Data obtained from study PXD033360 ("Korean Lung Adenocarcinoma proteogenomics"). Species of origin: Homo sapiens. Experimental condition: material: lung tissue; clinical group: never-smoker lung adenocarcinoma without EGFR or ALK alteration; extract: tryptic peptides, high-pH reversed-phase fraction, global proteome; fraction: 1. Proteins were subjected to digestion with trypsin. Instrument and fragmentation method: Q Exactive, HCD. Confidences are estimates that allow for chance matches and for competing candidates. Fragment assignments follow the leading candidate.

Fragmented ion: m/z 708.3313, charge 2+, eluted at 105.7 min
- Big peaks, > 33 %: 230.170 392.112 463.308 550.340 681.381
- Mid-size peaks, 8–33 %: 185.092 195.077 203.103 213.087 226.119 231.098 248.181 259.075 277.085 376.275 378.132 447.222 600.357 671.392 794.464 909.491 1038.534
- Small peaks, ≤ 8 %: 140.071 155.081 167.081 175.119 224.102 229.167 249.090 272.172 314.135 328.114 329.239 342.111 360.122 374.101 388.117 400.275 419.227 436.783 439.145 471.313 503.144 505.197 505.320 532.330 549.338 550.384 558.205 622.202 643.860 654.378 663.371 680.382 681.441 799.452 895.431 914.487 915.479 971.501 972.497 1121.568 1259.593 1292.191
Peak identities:
y1 376.275
y2 463.308
y3 550.340
y4 681.381
y5 794.464
y6 909.491
y7 1038.534
b2 231.098
b3 378.132
b5 622.202
y3-18 532.330
y4-18 663.371
y8-64 1121.568
b2-18 213.087
b3-64 314.135
b3-18 360.122
b5-64 558.205
a2 203.103
EM[+15.9949]-28 internal 249.090
EM[+15.9949]-18 internal 259.075
EM[+15.9949] internal 277.085
M[+15.9949]ED-18 internal 374.101
M[+15.9949]ED internal 392.112
M[+15.9949]EDL internal 505.197
tag ion 230.170
Top candidate: TEM[+15.9949]EDLMSSK[+229.1629]
Posterior probability: 99%
Chemical formula: C54[13C]4H99N12[15N]O23S2; Calculated monoisotopic mass: 1414.6523 Da; Error: -3.0 ppm; Backbone bonds with an ion: 8 of 9; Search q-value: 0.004; Taxon: Homo sapiens